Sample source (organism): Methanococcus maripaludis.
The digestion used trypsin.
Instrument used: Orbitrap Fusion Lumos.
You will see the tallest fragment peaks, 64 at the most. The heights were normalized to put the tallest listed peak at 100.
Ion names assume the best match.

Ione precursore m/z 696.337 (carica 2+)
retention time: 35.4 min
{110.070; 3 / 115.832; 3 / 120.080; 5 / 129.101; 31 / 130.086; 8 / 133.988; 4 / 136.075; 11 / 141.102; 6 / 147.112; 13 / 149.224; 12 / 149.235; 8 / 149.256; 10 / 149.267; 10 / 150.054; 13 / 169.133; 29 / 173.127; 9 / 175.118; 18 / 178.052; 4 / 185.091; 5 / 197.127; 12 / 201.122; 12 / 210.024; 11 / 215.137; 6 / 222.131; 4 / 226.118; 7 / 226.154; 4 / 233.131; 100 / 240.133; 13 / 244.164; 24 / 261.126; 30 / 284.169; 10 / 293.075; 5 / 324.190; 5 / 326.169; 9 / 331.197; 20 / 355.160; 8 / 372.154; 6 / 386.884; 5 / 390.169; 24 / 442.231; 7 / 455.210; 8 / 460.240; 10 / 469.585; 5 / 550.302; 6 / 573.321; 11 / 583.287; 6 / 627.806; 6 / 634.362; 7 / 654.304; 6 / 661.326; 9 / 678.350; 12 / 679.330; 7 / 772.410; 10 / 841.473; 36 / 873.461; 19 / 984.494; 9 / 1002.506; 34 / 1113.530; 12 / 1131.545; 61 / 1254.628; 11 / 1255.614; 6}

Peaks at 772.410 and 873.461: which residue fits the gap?
The match is threonine (T): gap 101.051, residue mass 101.048.

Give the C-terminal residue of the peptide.
Lysine [K].

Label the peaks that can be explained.
y1-18 129.10
y1-17 130.09
y1 147.11
SP internal 185.09
b2-64 197.13
y2-18 226.15
a2 233.13
y2 244.16
b2 261.13
b3-64 326.17
y3 331.20
b3-18 372.15
b3 390.17
y4-18 442.23
b4-64 455.21
y4 460.24
y5 573.32
y7 772.41
y8 873.46
y9-18 984.49
y9 1002.51
y10-18 1113.53
y10 1131.55

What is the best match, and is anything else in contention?
M[Oxidation]IEETAQIESPK
Estimated probability: 99%

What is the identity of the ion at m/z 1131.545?
Peak at m/z 1131.545, assigned y10: the last 10 residues (EETAQIESPK), charge 1+.

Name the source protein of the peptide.
Archaeal Lon protease (HNP85_000895, A0A8T4GZQ2), residues 96 to 107 (not unique: other genes encoding it, 6).

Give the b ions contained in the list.
b2 and b3.

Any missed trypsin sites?
No missed cleavages.